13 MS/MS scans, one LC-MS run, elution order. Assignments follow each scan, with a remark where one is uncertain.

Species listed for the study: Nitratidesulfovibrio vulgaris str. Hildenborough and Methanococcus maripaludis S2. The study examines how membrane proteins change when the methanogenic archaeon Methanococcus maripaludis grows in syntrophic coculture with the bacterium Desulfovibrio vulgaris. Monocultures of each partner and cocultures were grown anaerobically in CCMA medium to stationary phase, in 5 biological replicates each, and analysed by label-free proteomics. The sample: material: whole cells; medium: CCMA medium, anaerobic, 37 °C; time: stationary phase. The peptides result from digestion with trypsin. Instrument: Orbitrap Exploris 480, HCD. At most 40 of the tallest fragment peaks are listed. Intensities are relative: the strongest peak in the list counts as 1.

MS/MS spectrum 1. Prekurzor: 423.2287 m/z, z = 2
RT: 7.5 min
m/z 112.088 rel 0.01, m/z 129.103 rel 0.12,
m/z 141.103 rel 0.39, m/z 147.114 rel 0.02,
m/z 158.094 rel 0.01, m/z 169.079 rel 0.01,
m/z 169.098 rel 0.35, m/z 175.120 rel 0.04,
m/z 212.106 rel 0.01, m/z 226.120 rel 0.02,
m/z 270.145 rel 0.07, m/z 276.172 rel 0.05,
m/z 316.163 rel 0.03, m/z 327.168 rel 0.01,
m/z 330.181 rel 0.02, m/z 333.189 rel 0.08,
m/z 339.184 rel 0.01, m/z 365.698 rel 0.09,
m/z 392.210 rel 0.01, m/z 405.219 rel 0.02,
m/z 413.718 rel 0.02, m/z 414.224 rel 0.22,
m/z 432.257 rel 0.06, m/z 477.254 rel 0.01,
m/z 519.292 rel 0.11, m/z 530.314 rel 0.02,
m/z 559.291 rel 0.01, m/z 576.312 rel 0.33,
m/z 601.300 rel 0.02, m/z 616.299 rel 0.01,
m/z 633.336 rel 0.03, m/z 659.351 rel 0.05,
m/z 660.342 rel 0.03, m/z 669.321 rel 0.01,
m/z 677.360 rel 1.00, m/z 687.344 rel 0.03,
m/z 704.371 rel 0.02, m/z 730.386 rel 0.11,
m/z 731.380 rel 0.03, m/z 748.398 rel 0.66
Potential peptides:
* PATGSVTGR	confident
Calculated monoisotopic mass: 844.4403 Da | Bond coverage: 7 of 8 | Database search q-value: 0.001 | Protein's organism: Nitratidesulfovibrio vulgaris | Residues the ladder does not order: T7-G8
Assigned peaks:
112.09  imm(R-NH3)
141.10  a2
158.09  y1-NH3
169.10  b2
175.12  y1
270.15  b3
316.16  y3-NH3
327.17  b4
330.18  y7-H2O^2
333.19  y3
339.18  y7^2
365.70  y8-H2O^2
414.22  precursor-H2O^2
432.26  y4
519.29  y5
559.29  y6-NH3
576.31  y6
659.35  y7-H2O
677.36  y7
730.39  y8-H2O
748.40  y8

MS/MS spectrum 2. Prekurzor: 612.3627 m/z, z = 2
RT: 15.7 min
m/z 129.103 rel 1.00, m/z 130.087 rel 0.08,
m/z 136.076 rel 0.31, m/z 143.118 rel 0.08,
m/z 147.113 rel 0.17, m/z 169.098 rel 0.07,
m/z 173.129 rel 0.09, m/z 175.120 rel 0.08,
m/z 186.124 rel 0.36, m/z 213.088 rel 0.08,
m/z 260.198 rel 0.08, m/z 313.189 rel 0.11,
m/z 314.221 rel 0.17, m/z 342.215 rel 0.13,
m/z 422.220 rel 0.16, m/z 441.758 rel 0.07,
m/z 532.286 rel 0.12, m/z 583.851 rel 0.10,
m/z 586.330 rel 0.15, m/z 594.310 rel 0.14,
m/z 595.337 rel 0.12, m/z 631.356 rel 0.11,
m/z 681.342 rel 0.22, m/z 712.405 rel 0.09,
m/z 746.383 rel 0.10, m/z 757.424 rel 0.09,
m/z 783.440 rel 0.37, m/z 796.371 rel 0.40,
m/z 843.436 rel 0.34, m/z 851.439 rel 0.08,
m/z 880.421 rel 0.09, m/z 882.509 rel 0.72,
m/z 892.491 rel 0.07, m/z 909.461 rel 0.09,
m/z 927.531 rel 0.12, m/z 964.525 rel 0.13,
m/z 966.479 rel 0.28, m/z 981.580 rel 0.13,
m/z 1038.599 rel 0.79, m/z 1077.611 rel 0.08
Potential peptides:
* GKGVVAH[Oxidation]GELLK	leaning
Assigned peaks:
129.10  y1-H2O
130.09  y1-NH3
147.11  y1
169.10  b2-NH3
186.12  b2
260.20  y2
314.22  a4
342.22  b4
441.76  y8^2
583.85  y11^2
712.41  y6
783.44  y7
851.44  b9
882.51  y8
964.53  b10
981.58  y9
1038.60  y10
1077.61  b11

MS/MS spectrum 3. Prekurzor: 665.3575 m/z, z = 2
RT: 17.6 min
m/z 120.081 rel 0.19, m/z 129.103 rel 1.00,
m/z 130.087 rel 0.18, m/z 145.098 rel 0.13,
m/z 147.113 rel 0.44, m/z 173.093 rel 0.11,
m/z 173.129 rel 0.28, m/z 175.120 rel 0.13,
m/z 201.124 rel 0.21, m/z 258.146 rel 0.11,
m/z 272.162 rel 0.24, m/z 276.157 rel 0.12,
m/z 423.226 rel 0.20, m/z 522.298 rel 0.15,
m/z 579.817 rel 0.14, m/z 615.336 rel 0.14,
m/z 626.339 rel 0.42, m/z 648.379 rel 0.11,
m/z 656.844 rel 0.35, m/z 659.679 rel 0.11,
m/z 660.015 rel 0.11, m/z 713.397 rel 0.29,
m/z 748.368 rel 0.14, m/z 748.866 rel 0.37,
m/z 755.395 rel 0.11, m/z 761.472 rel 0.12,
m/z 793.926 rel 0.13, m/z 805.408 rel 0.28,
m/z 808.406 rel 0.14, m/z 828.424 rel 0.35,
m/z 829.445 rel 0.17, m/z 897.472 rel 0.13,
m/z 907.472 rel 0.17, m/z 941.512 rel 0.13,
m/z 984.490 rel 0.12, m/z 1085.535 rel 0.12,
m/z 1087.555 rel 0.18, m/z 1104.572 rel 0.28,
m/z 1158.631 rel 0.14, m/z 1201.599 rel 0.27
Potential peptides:
* KNSNTYVVFEK selected as M+1	leaning
Assigned peaks:
120.08  imm(F)
129.10  y1-H2O
130.09  y1-NH3
147.11  y1
258.15  y2-H2O
276.16  y2
423.23  y3
522.30  y4

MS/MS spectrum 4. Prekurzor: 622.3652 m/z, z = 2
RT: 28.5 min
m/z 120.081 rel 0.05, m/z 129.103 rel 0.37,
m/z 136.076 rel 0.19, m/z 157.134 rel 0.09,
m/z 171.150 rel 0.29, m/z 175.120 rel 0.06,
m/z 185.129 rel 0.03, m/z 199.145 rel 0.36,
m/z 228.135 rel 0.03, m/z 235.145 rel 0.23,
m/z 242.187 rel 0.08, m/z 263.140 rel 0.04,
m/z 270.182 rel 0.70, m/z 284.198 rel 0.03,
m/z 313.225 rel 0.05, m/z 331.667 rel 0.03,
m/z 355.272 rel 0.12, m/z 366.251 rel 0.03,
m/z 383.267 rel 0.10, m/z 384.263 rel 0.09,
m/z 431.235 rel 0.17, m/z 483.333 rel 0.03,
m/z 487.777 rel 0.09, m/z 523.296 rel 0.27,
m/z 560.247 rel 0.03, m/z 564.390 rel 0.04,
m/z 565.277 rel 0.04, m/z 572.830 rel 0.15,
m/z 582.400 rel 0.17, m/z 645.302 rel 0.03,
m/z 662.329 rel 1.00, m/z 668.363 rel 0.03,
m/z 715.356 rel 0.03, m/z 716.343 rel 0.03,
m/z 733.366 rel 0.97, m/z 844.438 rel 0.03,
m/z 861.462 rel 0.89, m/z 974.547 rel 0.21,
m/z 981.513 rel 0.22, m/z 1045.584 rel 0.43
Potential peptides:
* VVAIKAPGFGER	confident
Calculated monoisotopic mass: 1242.7085 Da | Bond coverage: 8 of 11 | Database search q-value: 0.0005 | Protein's organism: Nitratidesulfovibrio vulgaris | Residues the ladder does not order: G8-E11
Assigned peaks:
120.08  imm(F)
157.13  int AI-CO
171.15  a2
175.12  y1
185.13  int AI
199.15  b2
242.19  a3
270.18  b3
284.20  int VAI
313.23  int AIK
331.67  y6^2
355.27  a4
383.27  b4
384.26  int AIKA
431.24  y8^2
487.78  y9^2
523.30  y10^2
564.39  b6-H2O
565.28  y5
572.83  y11^2
582.40  b6
645.30  y6-NH3
662.33  y6
715.36  y7-H2O
716.34  y7-NH3
733.37  y7
844.44  y8-NH3
861.46  y8
974.55  y9
1045.58  y10

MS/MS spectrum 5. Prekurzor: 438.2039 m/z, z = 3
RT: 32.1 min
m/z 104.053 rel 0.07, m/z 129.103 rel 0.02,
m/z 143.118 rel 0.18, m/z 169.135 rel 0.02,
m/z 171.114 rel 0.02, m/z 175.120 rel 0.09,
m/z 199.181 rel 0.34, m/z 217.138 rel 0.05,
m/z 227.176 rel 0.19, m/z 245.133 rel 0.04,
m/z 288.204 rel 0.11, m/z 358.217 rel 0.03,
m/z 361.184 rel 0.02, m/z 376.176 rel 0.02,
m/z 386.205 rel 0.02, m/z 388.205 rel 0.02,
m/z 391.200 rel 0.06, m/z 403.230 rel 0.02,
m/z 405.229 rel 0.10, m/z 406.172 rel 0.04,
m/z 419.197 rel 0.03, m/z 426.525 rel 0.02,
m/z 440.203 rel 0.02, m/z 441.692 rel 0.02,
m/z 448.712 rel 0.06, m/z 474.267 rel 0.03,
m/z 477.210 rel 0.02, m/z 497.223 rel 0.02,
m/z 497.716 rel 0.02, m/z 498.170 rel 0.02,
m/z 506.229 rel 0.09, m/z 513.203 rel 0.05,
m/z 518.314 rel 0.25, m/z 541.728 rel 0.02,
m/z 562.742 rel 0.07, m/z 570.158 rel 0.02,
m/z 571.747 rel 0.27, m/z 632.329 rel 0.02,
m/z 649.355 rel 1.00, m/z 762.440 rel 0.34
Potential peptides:
* GLMDDVAVADIR plus a calcium ion in place of two protons (+37.947 Da), site not determined	fairly confident
Protein's organism: Nitratidesulfovibrio vulgaris
Assigned peaks:
104.05  imm(M)
143.12  a2
171.11  b2
175.12  y1
288.20  y2
386.21  y3-NH3
403.23  y3
419.20  y11^3
440.20  y8-NH3^2
448.71  y8^2
474.27  y4
497.22  y9-H2O^2
497.72  y9-NH3^2
506.23  y9^2
562.74  y10-H2O^2
570.16  b5
571.75  y10^2

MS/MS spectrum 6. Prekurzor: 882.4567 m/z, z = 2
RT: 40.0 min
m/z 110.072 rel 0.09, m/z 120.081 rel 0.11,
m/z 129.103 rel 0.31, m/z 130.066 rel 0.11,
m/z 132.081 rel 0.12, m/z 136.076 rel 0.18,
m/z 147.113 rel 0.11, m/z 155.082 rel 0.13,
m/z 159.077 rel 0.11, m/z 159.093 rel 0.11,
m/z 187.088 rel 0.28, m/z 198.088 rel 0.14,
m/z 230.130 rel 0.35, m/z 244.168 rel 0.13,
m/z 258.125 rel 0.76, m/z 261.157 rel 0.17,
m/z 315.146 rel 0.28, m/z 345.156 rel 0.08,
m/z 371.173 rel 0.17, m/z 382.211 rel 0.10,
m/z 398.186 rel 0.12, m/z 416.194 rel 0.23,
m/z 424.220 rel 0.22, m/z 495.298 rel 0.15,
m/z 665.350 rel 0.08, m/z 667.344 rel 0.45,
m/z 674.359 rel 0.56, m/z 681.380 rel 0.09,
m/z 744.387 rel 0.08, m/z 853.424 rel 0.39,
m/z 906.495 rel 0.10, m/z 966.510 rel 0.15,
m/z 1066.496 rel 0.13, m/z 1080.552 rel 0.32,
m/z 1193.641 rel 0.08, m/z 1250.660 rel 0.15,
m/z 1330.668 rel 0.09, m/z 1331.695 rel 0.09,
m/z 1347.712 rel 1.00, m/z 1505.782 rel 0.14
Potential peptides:
* AWGTPGINLWGSVYNK selected as M+1	confident
Calculated monoisotopic mass: 1761.8839 Da | Bond coverage: 12 of 15 | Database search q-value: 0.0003 | Protein's organism: Methanococcus maripaludis | Residues the ladder does not order: A1-W2, G11-V13
Assigned peaks:
129.10  y1-H2O
136.08  imm(Y)
147.11  y1
155.08  int PG
159.08  int GT
159.09  imm(W)
230.13  a2
258.13  b2
261.16  y2
315.15  b3
345.16  int WGT
382.21  int PGIN
398.19  b4-H2O
416.19  b4
424.22  y3
495.30  int PGINL
665.35  b7-H2O
667.34  y6
674.36  y12^2
681.38  int PGINLW
744.39  y14-H2O^2
853.42  y7
966.51  y8
1080.55  y9
1193.64  y10
1250.66  y11
1347.71  y12
1505.78  y14

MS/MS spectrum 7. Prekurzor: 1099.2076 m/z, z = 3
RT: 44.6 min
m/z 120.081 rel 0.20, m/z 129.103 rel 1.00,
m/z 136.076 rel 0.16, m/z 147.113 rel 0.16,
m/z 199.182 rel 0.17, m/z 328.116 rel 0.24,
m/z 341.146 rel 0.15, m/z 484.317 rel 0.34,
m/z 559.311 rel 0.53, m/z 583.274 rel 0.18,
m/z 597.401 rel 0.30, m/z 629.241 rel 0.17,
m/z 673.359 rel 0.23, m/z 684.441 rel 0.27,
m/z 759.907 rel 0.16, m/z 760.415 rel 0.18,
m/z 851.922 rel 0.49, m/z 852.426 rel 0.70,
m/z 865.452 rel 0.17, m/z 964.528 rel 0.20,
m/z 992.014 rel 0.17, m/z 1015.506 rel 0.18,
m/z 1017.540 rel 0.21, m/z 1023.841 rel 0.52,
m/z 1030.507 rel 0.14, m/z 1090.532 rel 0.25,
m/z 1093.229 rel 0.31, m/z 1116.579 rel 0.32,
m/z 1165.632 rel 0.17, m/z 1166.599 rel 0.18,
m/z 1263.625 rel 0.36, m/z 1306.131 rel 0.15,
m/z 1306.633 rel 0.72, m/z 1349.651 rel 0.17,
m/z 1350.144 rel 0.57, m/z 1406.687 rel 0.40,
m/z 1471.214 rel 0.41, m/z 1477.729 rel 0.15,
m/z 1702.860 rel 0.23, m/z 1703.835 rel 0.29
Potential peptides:
* LYEQLFAVSDPDDVPEGGVFTDNLNPDSLK selected as M+1	fairly confident
Calculated monoisotopic mass: 3293.5616 Da | Bond coverage: 10 of 29 | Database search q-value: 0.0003 | Protein's organism: Nitratidesulfovibrio vulgaris | Residues the ladder does not order: L1-A7, S9-D10, D12-V14, P15-F20, D22-L24, P26-L29
Assigned peaks:
120.08  imm(F)
129.10  y1-H2O
136.08  imm(Y)
147.11  y1
328.12  int DPD
341.15  int PEGG
559.31  y5
673.36  y6
851.92  y16^2
852.43  y16^2 iso1
865.45  b7
964.53  b8
1015.51  y9
1116.58  y10
1166.60  b10
1263.63  b11
1702.86  y16

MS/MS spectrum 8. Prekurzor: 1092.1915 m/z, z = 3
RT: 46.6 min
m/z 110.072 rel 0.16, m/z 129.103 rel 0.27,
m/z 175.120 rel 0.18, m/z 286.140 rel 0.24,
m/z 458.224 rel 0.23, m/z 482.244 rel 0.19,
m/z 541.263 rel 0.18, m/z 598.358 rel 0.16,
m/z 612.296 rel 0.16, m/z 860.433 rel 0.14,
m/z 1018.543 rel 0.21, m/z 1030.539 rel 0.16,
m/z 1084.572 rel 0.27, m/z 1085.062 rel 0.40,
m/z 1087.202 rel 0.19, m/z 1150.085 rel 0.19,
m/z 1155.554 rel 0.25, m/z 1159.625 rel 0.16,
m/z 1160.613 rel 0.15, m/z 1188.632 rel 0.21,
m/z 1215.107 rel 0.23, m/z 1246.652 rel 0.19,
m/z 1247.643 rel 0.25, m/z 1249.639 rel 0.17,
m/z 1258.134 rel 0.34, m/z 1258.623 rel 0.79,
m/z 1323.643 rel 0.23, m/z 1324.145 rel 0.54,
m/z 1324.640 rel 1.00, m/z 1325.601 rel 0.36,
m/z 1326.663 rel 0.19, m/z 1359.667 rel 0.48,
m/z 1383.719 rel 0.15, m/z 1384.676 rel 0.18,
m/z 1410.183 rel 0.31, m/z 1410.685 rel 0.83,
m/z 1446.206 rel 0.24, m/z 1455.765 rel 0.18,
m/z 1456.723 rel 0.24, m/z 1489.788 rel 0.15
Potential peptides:
* VGETATAMSQMNATVLDVAHSAAGAAEQ[Deamidated]TALTR	doubtful
* VGETATAMSQMN[Deamidated]ATVLDVAHSAAGAAEQTALTR	doubtful
These differ only in where the modification sits.
Assigned peaks (top candidate):
110.07  imm(H)
129.10  a2
175.12  y1
286.14  b3
458.22  b5
541.26  b6-H2O
612.30  b7-H2O
1018.54  y21-H2O^2
1084.57  y22^2
1150.09  y23^2
1160.61  y12
1247.64  y13
1384.68  y14

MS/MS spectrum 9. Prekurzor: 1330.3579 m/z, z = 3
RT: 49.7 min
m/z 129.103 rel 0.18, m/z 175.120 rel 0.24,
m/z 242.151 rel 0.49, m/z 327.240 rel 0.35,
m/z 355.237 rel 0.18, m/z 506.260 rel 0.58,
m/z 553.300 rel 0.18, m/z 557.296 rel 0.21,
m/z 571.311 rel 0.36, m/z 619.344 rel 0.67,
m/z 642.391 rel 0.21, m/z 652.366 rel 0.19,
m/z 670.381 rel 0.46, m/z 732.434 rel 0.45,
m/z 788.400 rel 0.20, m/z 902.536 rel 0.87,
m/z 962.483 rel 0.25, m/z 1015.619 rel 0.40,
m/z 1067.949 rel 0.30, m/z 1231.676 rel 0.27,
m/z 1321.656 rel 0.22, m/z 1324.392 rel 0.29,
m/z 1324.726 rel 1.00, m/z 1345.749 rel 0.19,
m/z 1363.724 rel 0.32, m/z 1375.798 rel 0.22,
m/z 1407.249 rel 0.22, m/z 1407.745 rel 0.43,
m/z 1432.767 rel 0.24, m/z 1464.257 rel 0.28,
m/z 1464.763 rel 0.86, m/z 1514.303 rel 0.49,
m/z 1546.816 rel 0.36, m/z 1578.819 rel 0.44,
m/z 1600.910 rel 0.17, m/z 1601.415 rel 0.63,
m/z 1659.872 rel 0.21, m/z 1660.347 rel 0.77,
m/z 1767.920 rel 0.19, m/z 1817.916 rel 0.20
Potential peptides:
* LAGLTDVYEVN[Deamidated]SPEQAAKAIEELNSNSEIGLIITTER	fairly confident
Calculated monoisotopic mass: 3988.0165 Da | Bond coverage: 19 of 36 | Protein's organism: Methanococcus maripaludis | Residues the ladder does not order: L1-G3, T5-D6, P13-L23, S27-E28, G30-L31, T34-E36
Assigned peaks:
175.12  y1
242.15  b3
327.24  a4
355.24  b4
506.26  y4
553.30  b6-H2O
571.31  b6
619.34  y5
642.39  a7
652.37  b7-H2O
670.38  b7
732.43  y6
902.54  y8
962.48  b9
1015.62  y9
1231.68  y11
1345.75  y12
1363.72  y25^2
1407.25  y26^2
1407.75  y26^2 iso1
1432.77  y13
1464.76  y27^2
1514.30  y28^2
1546.82  y14
1578.82  y29^2
1660.35  y30^2
1817.92  y33^2

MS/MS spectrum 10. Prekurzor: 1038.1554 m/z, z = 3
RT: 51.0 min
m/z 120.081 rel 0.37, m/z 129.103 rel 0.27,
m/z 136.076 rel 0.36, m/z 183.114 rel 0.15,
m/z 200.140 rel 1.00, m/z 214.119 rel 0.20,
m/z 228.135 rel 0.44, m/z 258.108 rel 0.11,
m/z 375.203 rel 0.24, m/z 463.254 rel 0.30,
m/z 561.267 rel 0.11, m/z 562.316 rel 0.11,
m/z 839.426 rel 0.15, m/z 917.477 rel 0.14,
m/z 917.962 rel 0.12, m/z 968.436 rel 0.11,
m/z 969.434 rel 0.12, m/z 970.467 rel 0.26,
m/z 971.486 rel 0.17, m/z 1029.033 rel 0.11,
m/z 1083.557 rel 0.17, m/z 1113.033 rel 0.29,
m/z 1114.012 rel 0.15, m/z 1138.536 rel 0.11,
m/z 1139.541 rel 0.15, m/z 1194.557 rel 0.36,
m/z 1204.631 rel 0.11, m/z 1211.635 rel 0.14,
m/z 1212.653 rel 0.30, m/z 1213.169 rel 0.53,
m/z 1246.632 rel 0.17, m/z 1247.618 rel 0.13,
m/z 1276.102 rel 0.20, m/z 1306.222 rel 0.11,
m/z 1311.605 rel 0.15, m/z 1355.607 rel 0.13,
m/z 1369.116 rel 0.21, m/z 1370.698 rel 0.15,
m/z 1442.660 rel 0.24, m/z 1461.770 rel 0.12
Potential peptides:
* NLFDAYYFEDGSEVSKYIMNYVGTGTK selected as M+1	fairly confident
Calculated monoisotopic mass: 3110.4219 Da | Bond coverage: 12 of 26 | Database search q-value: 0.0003 | Protein's organism: Methanococcus maripaludis | Residues the ladder does not order: N1-L2, F8-K16, N20-Y21, G23-K27
Assigned peaks:
120.08  imm(F)
129.10  y1-H2O
136.08  imm(Y)
200.14  a2
228.14  b2
375.20  b3
463.25  y5
561.27  b5
562.32  y6
839.43  y8
970.47  y9
1083.56  y10
1113.03  y20^2
1194.56  y21^2
1246.63  y11
1276.10  y22^2
1311.61  y23^2
1369.12  y24^2
1442.66  y25^2

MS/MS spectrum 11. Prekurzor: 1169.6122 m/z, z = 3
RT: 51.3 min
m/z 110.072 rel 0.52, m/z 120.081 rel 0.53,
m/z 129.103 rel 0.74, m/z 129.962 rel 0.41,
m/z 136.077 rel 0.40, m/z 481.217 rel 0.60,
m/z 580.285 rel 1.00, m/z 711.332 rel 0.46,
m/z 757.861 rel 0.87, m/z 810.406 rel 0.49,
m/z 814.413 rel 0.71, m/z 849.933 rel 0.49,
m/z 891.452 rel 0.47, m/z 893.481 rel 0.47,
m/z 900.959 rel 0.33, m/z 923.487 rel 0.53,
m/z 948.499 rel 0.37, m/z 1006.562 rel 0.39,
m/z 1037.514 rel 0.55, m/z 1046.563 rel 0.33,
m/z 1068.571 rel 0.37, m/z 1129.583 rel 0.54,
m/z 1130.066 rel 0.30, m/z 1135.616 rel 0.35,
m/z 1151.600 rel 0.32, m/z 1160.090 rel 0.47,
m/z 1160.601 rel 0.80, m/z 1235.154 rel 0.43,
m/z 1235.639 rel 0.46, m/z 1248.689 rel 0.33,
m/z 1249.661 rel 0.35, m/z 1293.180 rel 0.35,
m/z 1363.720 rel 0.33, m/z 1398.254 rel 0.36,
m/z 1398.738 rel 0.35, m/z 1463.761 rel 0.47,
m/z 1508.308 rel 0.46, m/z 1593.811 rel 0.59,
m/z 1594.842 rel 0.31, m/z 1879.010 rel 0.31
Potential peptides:
* TNQHVMVLNPDQHIATLTEDIELTFELEVR selected as M+1	fairly confident
Calculated monoisotopic mass: 3504.7559 Da | Bond coverage: 15 of 29 | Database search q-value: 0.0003 | Protein's organism: Nitratidesulfovibrio vulgaris | Residues the ladder does not order: T1-H4, P10-H13, T16-L17, T18-E19, T24-R30
Assigned peaks:
110.07  imm(H)
120.08  imm(F)
481.22  b4
580.29  b5
711.33  b6
757.86  b13^2
810.41  b7
814.41  b14^2
849.93  b15^2
891.45  b16-H2O^2
893.48  y7
923.49  b8
948.50  b17-NH3^2
1006.56  y8
1037.51  b9
1135.62  y9
1235.15  y21^2
1248.69  y10
1363.72  y11
1398.25  y24^2
1463.76  y25^2
1593.81  y13
1879.01  y16

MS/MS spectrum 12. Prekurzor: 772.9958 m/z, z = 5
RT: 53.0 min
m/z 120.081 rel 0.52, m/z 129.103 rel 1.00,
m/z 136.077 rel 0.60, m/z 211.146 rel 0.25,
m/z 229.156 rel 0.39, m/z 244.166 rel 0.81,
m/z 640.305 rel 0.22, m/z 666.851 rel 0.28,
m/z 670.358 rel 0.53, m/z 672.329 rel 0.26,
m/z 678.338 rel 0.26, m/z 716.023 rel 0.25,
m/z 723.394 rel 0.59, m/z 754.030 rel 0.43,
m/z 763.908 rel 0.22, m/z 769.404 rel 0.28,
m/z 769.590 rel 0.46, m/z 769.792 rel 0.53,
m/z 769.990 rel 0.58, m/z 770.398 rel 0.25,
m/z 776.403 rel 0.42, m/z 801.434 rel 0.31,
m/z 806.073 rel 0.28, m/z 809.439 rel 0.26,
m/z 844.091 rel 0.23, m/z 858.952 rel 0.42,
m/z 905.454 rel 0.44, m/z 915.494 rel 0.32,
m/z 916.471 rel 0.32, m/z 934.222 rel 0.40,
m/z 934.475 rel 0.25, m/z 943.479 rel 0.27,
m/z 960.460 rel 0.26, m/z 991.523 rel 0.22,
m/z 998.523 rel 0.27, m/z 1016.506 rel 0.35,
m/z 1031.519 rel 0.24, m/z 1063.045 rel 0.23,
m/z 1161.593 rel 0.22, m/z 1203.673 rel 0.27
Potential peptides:
* KAQDGGIVSAAYIYGLESGLLDGVIIADKEDGFAAAPK and a calcium ion in place of two protons (+37.947 Da), position not fixed by the fragments	tentative
Assigned peaks:
120.08  imm(F)
129.10  y1-H2O
136.08  imm(Y)
244.17  y2
666.85  y13^2
670.36  b7
723.39  y14^2
763.91  y15-H2O^2
769.40  precursor-H2O^5
769.59  precursor-NH3^5
769.79  precursor-NH3^5 iso1
769.99  precursor-NH3^5 iso2
776.40  y8
801.43  y16^2
858.95  y17^2
905.45  y9
915.49  y18^2
991.52  y20-H2O^2
998.52  b11
1016.51  b20^2
1031.52  y30^3
1161.59  b12

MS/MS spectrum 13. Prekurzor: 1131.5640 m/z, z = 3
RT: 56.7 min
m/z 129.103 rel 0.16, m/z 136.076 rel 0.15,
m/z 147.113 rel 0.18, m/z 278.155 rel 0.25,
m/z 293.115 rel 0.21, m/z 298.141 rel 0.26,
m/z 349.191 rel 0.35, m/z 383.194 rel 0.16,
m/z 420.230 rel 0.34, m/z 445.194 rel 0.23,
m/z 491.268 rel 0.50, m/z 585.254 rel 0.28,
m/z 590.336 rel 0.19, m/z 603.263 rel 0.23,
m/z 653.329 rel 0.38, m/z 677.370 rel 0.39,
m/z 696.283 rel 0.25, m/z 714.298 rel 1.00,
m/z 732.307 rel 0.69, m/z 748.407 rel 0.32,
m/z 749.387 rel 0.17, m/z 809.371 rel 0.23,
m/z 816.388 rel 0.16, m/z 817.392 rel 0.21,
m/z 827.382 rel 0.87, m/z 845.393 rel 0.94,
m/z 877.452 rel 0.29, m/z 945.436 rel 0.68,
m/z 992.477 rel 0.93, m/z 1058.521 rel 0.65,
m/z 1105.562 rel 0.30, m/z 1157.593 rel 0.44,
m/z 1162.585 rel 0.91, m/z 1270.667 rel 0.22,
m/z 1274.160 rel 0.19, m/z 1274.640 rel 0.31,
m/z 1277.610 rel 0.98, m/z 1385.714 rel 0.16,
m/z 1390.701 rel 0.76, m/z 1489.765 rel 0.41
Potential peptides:
* DTVEGTEIPADVNGVYEIVIDGIDEASVAAAMK selected as M+1	tentative
* DTVEGTEIPADVN[Deamidated]GVYEIVIDGIDEASVAAAMK	tentative
The 1 Da shift has two readings: isotope or deamidation.
Protein's organism: Methanococcus maripaludis
Assigned peaks (top candidate):
129.10  y1-H2O
136.08  imm(Y)
147.11  y1
278.16  y2
293.12  int YE
298.14  b3-H2O
349.19  y3
383.19  int PADV
420.23  y4
445.19  b4
491.27  y5
585.25  b6-H2O
590.34  y6
603.26  b6
677.37  y7
714.30  b7-H2O
732.31  b7
748.41  y8
827.38  b8-H2O
845.39  b8
877.45  y9
992.48  y10
1105.56  y11
1162.59  y12
1277.61  y13
1390.70  y14
1489.77  y15